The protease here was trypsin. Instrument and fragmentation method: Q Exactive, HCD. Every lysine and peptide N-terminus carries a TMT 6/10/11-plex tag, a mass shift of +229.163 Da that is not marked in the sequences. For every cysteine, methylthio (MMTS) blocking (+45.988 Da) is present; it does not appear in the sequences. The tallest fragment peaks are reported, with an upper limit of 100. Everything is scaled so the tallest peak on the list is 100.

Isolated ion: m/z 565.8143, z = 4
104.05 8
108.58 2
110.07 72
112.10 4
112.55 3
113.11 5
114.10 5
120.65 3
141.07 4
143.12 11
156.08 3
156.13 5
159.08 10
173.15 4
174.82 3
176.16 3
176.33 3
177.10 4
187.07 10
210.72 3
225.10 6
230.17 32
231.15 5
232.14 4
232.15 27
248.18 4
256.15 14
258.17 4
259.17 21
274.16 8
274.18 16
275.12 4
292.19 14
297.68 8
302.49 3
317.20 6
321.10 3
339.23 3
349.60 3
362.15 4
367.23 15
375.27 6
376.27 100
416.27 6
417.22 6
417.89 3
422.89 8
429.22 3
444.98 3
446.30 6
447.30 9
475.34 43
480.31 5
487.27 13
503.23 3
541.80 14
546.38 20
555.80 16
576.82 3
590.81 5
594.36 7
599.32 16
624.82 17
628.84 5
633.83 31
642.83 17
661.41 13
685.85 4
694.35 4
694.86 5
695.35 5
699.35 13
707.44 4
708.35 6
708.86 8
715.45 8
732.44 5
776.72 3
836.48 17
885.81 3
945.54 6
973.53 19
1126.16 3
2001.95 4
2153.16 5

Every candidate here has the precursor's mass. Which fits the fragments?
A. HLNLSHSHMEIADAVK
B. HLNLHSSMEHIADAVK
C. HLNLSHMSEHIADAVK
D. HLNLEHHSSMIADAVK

D
Match counts for b and y ions: 11 for A, 12 for B, 11 for C and 17 for D.

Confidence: 0.99
Peak annotations: {"104.05": "imm(M)", "110.07": "imm(H)", "159.08": "internal AD-CO", "187.07": "internal AD", "225.10": "internal HS", "230.17": "intact tag", "275.12": "internal HH", "297.68": "b3(2+)", "339.23": "a1", "362.15": "internal HHS", "367.23": "b1", "376.27": "y1", "475.34": "y2", "480.31": "b2", "487.27": "b6(2+)", "546.38": "y3", "555.80": "b7(2+)", "594.36": "b3", "599.32": "b8(2+)", "633.83": "b9-H2O(2+)", "642.83": "b9(2+)", "661.41": "y4", "699.35": "b10-H2O(2+)", "707.44": "b4", "708.35": "b10(2+)", "708.86": "b10(2+) iso1", "732.44": "y5", "836.48": "b5", "945.54": "a6", "973.53": "b6"}